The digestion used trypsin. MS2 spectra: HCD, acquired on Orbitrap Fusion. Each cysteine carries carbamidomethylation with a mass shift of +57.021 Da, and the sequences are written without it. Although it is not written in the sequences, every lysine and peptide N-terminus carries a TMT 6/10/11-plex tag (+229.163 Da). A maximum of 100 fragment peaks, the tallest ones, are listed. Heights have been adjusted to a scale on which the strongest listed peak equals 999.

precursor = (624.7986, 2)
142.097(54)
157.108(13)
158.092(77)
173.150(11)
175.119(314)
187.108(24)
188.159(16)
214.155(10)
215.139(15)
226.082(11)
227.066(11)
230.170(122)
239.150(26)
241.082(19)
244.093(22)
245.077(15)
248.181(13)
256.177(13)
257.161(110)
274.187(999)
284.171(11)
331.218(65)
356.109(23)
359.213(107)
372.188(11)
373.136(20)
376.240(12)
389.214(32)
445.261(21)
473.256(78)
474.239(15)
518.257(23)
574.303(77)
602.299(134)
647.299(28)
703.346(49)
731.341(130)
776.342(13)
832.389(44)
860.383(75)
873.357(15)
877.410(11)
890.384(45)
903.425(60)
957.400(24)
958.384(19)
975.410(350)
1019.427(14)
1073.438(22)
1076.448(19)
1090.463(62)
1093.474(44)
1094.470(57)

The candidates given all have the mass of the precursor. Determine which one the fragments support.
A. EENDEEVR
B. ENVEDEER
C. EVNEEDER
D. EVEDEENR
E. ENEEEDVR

Option E, ENEEEDVR. Totals of matched b and y ions: 7 for A, 5 for B, 3 for C, 3 for D and 13 for E.

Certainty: 99%
Annotation:
157.108 y1-H2O
158.092 y1-NH3
175.119 y1
226.082 internal NE-H2O
227.066 internal ED-H2O
230.170 cleaved tag
244.093 internal NE
245.077 internal ED
256.177 y2-H2O
257.161 y2-NH3
274.187 y2
331.218 a1
359.213 b1
372.188 y3-NH3
373.136 internal NEE
389.214 y3
445.261 a2
473.256 b2
518.257 y4
574.303 a3
602.299 b3
647.299 y5
703.346 a4
731.341 b4
776.342 y6
832.389 a5
860.383 b5
873.357 y7-NH3
890.384 y7
957.400 b6-H2O
958.384 b6-NH3
975.410 b6